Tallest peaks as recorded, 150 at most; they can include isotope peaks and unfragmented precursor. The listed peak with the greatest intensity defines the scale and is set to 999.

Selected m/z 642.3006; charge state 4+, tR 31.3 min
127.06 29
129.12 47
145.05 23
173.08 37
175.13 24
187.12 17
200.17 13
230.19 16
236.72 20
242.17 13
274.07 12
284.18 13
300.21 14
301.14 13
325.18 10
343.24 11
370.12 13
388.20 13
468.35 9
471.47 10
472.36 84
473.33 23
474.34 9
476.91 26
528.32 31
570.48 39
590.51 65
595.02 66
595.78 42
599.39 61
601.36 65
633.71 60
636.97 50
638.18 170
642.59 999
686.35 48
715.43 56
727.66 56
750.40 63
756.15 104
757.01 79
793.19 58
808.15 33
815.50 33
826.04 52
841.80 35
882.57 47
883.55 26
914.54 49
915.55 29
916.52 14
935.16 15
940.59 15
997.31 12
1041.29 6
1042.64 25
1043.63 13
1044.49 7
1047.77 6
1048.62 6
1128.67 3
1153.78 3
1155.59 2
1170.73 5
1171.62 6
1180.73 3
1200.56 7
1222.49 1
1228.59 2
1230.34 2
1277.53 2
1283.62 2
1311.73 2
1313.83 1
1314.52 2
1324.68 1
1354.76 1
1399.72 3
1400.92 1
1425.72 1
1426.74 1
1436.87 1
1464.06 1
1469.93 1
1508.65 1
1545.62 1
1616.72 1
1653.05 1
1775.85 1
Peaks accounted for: 175.13: y1 +R, 472.36: y4 +PLS, 236.72: y4++, 601.36: y5 +E, 815.50: y7 +TI, 476.91: y8++ +H, 826.04: y14++, 940.59: y16++ +TK, 997.31: y17++ +I, 756.15: y19+++ +SW, 173.08: b2 +GD, 388.20: b4 +QS, 750.40: b13++, 808.15: b14++ +D, 284.18: b3-NH3, 370.12: b4-H2O, 145.05: a2, 638.18: precursor-H2O++++, 473.33: y4 M+1
Likeliest peptide: GDQSWITKHDDSEDHTIEPLSR
Posterior probability: 0.99
Chemical formula: C108H164N32O41 | Theoretical neutral mass: 2565.1732 Da | Taxon: Mus musculus | Order taken from the database: G1-D2, T7-K8, H9-E13, T16-I17, P19-S21

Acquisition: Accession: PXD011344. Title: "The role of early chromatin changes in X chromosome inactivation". Sample origin: Mus musculus. Conditions of this sample: strain: TX1072 female embryonic stem cell line or derived clone; material: embryonic stem cell nuclear extract; extract: anti-FLAG immunoprecipitation, on-bead digest. Protease used: trypsin. Mass spectrometer: Orbitrap Fusion. Fragmentation method: HCD. Expect fragment mass errors of up to 0.5 m/z.